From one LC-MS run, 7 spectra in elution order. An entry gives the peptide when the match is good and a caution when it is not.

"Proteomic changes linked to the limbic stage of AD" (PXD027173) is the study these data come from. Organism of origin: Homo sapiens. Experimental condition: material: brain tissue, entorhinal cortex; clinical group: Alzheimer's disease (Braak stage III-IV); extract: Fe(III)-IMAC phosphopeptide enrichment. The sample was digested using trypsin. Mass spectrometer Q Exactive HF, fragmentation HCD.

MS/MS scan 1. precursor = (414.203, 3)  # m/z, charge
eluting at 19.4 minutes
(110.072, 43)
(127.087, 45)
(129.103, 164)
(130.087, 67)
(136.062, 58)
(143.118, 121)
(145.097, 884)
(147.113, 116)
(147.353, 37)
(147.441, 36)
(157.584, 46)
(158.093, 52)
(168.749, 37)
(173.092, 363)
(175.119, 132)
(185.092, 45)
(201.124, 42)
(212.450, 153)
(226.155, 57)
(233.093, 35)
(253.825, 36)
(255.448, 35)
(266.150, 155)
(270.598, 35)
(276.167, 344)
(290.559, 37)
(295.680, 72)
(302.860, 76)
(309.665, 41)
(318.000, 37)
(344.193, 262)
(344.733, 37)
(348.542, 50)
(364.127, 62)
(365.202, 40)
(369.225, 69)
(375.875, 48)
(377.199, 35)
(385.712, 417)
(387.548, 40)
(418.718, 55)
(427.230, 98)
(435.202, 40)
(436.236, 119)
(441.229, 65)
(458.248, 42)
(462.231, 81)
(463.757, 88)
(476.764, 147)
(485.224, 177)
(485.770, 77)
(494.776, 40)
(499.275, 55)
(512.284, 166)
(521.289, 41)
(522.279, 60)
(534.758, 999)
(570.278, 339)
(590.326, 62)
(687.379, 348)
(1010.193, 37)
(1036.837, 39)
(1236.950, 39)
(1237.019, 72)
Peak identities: [(145.097, "a2"), (158.093, "y1-NH3"), (173.092, "b2"), (175.119, "y1"), (201.124, "internal-VT"), (226.155, "internal-PK"), (276.167, "y2"), (344.193, "y6++"), (385.712, "y7-H3PO4++"), (436.236, "y8-H3PO4++"), (462.231, "y4"), (485.224, "y8++"), (485.770, "y9-H3PO4++"), (521.289, "y10-H3PO4++"), (534.758, "y9++"), (570.278, "y10++"), (590.326, "y5"), (687.379, "y6")]
Peptide call: TAVTT(ph)PKGETR
Confidence: 95%
From protein: Active breakpoint cluster region-related protein (ABR, Q12979)
Organism: Homo sapiens

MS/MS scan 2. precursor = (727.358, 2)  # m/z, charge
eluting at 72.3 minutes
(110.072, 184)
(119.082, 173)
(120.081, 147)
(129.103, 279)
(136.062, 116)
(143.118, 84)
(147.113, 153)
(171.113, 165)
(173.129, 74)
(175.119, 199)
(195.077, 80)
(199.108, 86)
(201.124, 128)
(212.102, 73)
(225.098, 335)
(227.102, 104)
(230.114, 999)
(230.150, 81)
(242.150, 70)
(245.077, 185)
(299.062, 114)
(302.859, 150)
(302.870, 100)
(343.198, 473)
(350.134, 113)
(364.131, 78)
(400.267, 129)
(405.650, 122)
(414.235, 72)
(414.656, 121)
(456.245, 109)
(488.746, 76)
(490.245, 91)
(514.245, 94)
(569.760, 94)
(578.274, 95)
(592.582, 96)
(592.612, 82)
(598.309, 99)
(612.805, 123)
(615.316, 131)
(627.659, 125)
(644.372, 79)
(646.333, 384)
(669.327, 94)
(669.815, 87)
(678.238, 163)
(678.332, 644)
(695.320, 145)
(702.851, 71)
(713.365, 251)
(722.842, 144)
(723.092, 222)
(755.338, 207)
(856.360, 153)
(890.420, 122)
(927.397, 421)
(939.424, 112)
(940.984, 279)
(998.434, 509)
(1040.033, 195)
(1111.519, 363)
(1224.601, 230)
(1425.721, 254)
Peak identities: [(110.072, "imm. H"), (129.103, "y1-H2O"), (147.113, "y1"), (212.102, "b2-H2O"), (230.114, "b2"), (343.198, "b3"), (612.805, "y10++"), (856.360, "y6"), (927.397, "y7"), (998.434, "y8"), (1111.519, "y9"), (1224.601, "y10")]
Peptide call: TQILAASY(ph)ELHK
Confidence: 99%
From protein: Spectrin beta chain, non-erythrocytic 1 (SPTBN1, Q01082)
Organism: Homo sapiens

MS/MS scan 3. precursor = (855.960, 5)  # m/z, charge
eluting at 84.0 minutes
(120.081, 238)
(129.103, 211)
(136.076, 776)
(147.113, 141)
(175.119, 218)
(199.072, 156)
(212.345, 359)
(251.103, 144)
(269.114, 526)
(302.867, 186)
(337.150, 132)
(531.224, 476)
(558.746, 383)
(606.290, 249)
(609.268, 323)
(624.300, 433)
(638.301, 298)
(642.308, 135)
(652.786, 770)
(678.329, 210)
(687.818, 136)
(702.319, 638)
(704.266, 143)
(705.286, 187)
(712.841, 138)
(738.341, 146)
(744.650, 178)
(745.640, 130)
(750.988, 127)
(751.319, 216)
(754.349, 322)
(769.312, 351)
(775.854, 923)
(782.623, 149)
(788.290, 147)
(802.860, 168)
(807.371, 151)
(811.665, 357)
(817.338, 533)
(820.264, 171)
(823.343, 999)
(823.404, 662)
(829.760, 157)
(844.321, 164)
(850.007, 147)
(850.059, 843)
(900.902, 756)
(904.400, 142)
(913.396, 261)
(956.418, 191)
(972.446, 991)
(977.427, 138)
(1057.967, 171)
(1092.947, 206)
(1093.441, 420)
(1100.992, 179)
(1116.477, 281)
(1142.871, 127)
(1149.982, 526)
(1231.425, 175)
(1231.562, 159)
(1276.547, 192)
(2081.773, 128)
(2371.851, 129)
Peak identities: [(120.081, "imm. F"), (136.076, "imm. Y"), (175.119, "y1"), (337.150, "b3-NH3"), (558.746, "y10++"), (609.268, "y11++"), (638.301, "y6"), (652.786, "y12++"), (687.818, "b12-H3PO4++"), (702.319, "y13++"), (738.341, "b13-H3PO4++"), (775.854, "y14++"), (802.860, "b14-H3PO4++"), (900.902, "y16++"), (904.400, "y8"), (956.418, "y17-NH3++"), (1057.967, "y19++"), (1116.477, "y10")]
Peptide call: QPQENTT(ph)HVEEVTEAGDSEGEQSYFVSTPDEHPGGHDR
Confidence: 40%
Other candidates: QPQENT(ph)THVEEVTEAGDSEGEQSYFVSTPDEHPGGHDR (40%); QPQENTTHVEEVT(ph)EAGDSEGEQSYFVSTPDEHPGGHDR (5%)
From protein: Synemin (SYNM, O15061)
Organism: Homo sapiens

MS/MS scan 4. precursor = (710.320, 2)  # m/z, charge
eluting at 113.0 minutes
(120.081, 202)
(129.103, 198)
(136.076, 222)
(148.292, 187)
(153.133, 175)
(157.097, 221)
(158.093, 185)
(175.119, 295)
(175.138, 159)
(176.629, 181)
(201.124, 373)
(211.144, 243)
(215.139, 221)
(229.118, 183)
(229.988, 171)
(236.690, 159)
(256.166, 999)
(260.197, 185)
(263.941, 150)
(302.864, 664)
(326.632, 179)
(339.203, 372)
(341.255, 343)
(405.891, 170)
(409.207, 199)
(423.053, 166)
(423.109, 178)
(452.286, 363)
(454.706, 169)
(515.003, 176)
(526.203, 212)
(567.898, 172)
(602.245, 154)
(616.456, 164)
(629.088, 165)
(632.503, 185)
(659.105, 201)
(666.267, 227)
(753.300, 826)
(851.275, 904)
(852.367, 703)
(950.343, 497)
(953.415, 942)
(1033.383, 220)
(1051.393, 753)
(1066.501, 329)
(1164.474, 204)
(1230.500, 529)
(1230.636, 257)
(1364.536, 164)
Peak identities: [(120.081, "imm. F"), (129.103, "a2"), (157.097, "b2"), (158.093, "y1-NH3"), (175.119, "y1"), (201.124, "internal-TV"), (215.139, "internal-LT"), (256.166, "b3"), (452.286, "b5-H2O"), (526.203, "y8++"), (666.267, "y5-H3PO4"), (753.300, "y6-H3PO4"), (851.275, "y6"), (852.367, "y7-H3PO4"), (950.343, "y7"), (953.415, "y8-H3PO4"), (1033.383, "y8-H2O"), (1051.393, "y8"), (1066.501, "y9-H3PO4"), (1164.474, "y9")]
Peptide call: VGVLTVSDS(ph)C(cam)FR
Confidence: 98%
From protein: Gephyrin (GPHN, Q9NQX3)
Organism: Homo sapiens

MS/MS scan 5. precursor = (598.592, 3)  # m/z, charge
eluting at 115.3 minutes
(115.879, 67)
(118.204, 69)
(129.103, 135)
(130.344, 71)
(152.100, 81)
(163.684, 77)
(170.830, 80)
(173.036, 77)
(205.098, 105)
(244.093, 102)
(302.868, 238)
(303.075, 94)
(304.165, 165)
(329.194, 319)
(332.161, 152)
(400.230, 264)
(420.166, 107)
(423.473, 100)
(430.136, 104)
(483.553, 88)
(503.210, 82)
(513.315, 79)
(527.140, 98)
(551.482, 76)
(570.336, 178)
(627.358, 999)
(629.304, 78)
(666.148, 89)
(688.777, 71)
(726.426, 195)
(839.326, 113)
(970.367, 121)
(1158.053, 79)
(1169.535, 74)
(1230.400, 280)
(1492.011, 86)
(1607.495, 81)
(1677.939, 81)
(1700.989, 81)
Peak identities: [(303.075, "a2"), (329.194, "y3"), (332.161, "b3-H3PO4"), (400.230, "y4"), (430.136, "b3"), (513.315, "y5"), (570.336, "y6"), (627.358, "y7"), (726.426, "y8"), (839.326, "b8-H3PO4"), (970.367, "b9-H3PO4")]
Peptide call: S(ph)YVSSGEM(ox)MVGGLAPGR
Confidence: 95%
From protein: Glial fibrillary acidic protein (GFAP, P14136)
Organism: Homo sapiens

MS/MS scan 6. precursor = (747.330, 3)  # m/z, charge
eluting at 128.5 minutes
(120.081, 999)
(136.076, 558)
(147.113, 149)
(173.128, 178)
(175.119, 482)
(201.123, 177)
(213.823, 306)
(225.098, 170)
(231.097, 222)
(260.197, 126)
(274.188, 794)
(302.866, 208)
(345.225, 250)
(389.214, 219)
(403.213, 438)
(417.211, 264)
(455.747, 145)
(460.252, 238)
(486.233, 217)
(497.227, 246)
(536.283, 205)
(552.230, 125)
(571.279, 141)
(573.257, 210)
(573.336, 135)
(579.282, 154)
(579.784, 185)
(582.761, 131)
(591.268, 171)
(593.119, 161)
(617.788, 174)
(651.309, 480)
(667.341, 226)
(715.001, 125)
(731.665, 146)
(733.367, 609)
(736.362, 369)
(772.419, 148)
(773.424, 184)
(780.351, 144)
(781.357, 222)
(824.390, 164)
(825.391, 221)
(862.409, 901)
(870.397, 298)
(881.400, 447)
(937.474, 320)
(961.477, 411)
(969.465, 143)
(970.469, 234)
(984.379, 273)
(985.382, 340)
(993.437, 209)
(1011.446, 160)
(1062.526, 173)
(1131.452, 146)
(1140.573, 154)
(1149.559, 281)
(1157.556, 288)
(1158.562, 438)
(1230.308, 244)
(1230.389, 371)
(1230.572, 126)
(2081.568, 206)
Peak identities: [(175.119, "y1"), (225.098, "b2"), (345.225, "y3"), (417.211, "b8-H3PO4++"), (460.252, "y4"), (497.227, "b9-H3PO4++"), (573.336, "y5"), (591.268, "b11-H3PO4++"), (667.341, "b6"), (733.367, "y6"), (736.362, "b7-H3PO4"), (862.409, "y7"), (961.477, "y8"), (1062.526, "y9"), (1149.559, "y10")]
Peptide call: SHESLLS(ph)PC(cam)STVEC(cam)LDLGR
Confidence: 98%
From protein: Ras GTPase-activating protein nGAP (RASAL2, Q9UJF2)
Organism: Homo sapiens

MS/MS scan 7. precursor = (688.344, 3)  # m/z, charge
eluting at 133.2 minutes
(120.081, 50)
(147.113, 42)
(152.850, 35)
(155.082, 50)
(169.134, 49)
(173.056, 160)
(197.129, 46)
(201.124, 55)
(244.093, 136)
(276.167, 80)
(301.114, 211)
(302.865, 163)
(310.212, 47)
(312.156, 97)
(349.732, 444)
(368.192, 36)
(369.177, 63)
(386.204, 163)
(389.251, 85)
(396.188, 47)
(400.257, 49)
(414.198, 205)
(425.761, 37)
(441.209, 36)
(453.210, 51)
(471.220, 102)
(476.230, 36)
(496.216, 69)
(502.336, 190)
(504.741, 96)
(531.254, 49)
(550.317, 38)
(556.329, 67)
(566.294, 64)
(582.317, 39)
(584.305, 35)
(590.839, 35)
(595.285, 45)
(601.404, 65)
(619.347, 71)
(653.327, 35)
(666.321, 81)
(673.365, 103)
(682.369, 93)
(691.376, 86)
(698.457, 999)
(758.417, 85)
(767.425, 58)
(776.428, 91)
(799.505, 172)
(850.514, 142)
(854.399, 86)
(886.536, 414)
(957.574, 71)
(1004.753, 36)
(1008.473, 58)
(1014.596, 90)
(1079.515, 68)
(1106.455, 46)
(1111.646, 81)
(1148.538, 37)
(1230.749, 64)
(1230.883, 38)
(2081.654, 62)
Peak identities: [(155.082, "internal-PG"), (169.134, "internal-PV-CO"), (173.056, "b2"), (197.129, "internal-PV"), (201.124, "internal-LS"), (244.093, "b3"), (276.167, "y2"), (301.114, "b4"), (310.212, "internal-PVL"), (349.732, "y6++"), (386.204, "a5"), (389.251, "y3"), (396.188, "b5-H2O"), (400.257, "y7++"), (414.198, "b5"), (453.210, "b6-H2O"), (471.220, "b6"), (502.336, "y4"), (556.329, "y11++"), (566.294, "b7-H2O"), (584.305, "b7"), (590.839, "y12-H3PO4++"), (601.404, "y5"), (619.347, "y13-H3PO4++"), (653.327, "b8-H2O"), (691.376, "y15-H3PO4++"), (698.457, "y6"), (776.428, "y17-H3PO4++"), (799.505, "y7"), (854.399, "b11-H3PO4"), (886.536, "y8"), (957.574, "y9"), (1008.473, "b13-H3PO4"), (1014.596, "y10"), (1079.515, "b14-H3PO4"), (1106.455, "b13"), (1111.646, "y11")]
Peptide call: DGAGLGLSGGS(ph)PGASTPVLLTR
Confidence: 98%
From protein: FHF complex subunit HOOK-interacting protein 1B (FHIP1B, Q8N612)
Organism: Homo sapiens